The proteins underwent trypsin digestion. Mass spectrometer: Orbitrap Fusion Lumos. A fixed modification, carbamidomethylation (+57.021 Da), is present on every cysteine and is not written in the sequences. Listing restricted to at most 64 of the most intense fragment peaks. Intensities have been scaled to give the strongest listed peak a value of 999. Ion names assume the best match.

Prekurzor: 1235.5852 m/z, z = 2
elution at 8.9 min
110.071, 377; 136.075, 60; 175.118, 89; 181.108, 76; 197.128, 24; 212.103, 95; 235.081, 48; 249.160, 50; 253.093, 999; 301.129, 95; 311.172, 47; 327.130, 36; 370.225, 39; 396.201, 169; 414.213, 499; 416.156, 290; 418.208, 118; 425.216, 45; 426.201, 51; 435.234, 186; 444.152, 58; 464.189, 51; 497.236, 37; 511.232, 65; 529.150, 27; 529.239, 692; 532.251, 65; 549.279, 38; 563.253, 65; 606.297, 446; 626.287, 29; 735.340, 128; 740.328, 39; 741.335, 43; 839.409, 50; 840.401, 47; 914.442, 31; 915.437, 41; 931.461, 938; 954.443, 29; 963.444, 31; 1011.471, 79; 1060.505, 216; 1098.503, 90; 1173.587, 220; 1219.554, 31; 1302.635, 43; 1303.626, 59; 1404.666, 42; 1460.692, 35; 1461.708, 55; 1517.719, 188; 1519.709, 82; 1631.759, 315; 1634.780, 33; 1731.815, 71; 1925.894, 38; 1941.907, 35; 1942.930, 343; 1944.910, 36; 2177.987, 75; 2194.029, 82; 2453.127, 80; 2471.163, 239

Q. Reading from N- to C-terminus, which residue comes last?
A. R (arginine).

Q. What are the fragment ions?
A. Imm-H at 110.07, Imm-Y at 136.08, y1 at 175.12, internal PV at 197.13, internal PN at 212.10, a2 at 249.16, internal HD at 253.09, internal YH at 301.13, internal PNV at 311.17, internal DPN at 327.13, b3-H2O at 396.20, b3 at 414.21, internal YHD at 416.16, y3-NH3 at 418.21, internal PNVN at 425.22, y3 at 435.23, internal HDPN at 464.19, internal PVEGN at 497.24, b4-H2O at 511.23, b4 at 529.24, y4-NH3 at 532.25, y4 at 549.28, y5 at 606.30, b5 at 626.29, y6 at 735.34, b6 at 740.33, b7 at 839.41, y8-NH3 at 914.44, y8 at 931.46, y9 at 1060.51, y10 at 1173.59, y11 at 1302.64, y13 at 1460.69, y13 isotope at 1461.71, y14 at 1517.72, y15 at 1631.76, y18 at 1941.91, y20 at 2194.03

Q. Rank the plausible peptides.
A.
1) LYHDPNVNGGTELEPVEGNPYR - very strong, 99%

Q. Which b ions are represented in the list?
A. b3, b4, b5, b6 and b7.